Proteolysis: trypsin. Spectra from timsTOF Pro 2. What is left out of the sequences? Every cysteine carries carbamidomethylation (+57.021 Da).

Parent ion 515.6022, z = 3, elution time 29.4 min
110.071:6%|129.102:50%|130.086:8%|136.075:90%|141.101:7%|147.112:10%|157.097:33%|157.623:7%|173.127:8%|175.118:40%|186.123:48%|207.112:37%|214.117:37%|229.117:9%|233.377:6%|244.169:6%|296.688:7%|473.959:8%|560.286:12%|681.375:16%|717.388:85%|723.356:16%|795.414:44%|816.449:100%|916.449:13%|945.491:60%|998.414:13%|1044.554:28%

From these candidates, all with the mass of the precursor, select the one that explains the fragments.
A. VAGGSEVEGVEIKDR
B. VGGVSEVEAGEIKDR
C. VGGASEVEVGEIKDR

The answer is C.

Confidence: confident
Identified fragments: 129.102 a2, 157.097 b2, 175.118 y1, 186.123 a3, 214.117 b3, 229.117 EV internal, 717.388 y6, 723.356 y14²⁺, 816.449 y7, 945.491 y8, 1044.554 y9